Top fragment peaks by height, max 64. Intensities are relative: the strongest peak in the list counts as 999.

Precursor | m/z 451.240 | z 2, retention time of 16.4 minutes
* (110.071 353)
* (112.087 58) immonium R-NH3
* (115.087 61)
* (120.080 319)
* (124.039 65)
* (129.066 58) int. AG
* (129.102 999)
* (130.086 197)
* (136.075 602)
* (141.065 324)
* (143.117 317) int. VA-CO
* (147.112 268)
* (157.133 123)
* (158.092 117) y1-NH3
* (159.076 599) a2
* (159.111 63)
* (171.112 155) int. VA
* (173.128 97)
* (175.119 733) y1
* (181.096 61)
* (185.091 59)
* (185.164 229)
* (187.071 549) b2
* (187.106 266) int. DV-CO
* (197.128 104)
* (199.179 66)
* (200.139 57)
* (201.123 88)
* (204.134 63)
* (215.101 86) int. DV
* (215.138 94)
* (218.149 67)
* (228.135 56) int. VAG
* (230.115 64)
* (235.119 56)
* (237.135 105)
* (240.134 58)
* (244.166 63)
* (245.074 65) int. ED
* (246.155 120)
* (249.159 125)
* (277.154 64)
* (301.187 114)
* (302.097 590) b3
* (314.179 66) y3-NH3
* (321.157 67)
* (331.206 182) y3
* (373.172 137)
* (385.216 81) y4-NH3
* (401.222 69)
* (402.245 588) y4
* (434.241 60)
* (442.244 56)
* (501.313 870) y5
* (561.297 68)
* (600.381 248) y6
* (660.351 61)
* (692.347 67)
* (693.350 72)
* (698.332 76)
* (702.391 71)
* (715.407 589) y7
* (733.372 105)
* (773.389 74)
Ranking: {"GEDVVAGVR": "99%"}
Modified residues: none | Chemical formula: C37H64N12O14 | Calculated monoisotopic mass: 900.4665 Da | Backbone bonds with an ion: 6 of 8 | Precursor neutral mass: 900.465 Da | Stretches of unproven order: G1-E2, G7-V8

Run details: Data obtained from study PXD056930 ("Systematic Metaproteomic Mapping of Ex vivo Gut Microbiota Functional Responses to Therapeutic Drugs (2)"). Sample conditions: organism: human gut metagenome; material: feces (ex vivo cultured gut microbiota). Protein cleavage by trypsin. Recorded with HCD fragmentation (instrument: Orbitrap Exploris 480).